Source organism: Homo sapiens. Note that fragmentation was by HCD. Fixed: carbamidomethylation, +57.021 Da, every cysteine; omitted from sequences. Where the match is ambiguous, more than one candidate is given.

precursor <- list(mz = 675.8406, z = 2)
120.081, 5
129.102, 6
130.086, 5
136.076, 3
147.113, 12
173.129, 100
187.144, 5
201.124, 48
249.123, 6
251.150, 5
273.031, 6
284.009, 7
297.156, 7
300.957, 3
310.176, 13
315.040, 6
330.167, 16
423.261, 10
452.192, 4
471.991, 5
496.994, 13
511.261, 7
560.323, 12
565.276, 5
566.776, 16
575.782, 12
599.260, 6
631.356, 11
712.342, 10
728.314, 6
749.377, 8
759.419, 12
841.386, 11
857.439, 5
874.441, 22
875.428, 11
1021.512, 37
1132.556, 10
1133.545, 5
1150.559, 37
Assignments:
- 173.129: a2
- 201.124: b2
- 1150.559: y9
- 1021.512: y8
- 874.441: y7
- 566.776: y9-H2O^2
- 330.167: b3
- 310.176: y2
- 560.323: y4
- 575.782: y9^2
- 759.419: y6
- 147.113: y1
- 631.356: y5
- 423.261: y3
- 1132.556: y9-H2O
- 511.261: y8^2
- 129.102: y1-H2O
- 1133.545: y9-NH3
- 251.150: HL internal
- 130.086: y1-NH3
- 120.081: Imm-F
- 452.192: DQAH internal
- 136.076: Imm-Y
Candidate peptides:
1. SLEFDQAHLYK | confident
Modifications: none; Calculated monoisotopic mass: 1349.6616 Da; Mass error: +3.8 ppm; Intensity explained: 78%; Bond coverage: 9 of 10; Protein: 5'-nucleotidase domain-containing protein 2 (NT5DC2, Q9H857); Location: 207-217